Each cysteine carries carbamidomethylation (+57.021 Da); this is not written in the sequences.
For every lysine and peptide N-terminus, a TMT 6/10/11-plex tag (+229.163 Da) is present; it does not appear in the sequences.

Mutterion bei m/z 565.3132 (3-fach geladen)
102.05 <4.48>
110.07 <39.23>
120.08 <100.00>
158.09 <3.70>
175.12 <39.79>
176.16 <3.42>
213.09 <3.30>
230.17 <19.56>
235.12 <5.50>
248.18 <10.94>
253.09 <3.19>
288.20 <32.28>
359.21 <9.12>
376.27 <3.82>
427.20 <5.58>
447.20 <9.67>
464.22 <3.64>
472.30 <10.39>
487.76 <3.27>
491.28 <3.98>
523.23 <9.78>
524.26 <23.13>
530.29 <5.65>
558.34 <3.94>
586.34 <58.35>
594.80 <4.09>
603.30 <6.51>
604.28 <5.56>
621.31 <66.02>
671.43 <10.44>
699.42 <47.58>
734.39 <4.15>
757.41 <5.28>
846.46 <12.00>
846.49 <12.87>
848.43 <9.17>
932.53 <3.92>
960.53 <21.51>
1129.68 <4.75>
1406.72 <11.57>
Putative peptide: ELNIFNIPPHDR (0.99)
Modifications: only the fixed ones | Chemical formula: C74[13C]4H121N20[15N]O21 | Calculated mass: 1692.9150 Da | Intensity explained: 82% | Cleavages seen: 10 of 11 | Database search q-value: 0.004 | Protein's organism: Nematostella vectensis | Precursor neutral mass: 1692.918 Da | Residues the ladder does not order: H10-D11
Marked peaks: 102.05: imm(E), 110.07: imm(H), 120.08: imm(F), 158.09: y1-NH3, 175.12: y1, 230.17: tag ion, 235.12: int(PH), 253.09: int(HD), 359.21: b1, 427.20: y3, 447.20: int(PPHD), 472.30: b2, 524.26: y4, 558.34: a3, 586.34: b3, 603.30: y5-H2O, 604.28: y5-NH3, 621.31: y5, 671.43: a4, 699.42: b4, 734.39: y6, 846.49: b5, 848.43: y7, 932.53: a6, 960.53: b6

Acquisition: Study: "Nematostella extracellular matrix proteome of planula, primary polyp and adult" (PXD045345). Sample organism: Nematostella vectensis. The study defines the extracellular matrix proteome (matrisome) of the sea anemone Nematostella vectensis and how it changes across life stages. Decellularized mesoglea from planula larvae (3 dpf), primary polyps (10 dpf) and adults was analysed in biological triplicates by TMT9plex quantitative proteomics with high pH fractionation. Sample details: material: decellularized mesoglea (extracellular matrix). Proteolysis: trypsin. Instrument used: Q Exactive.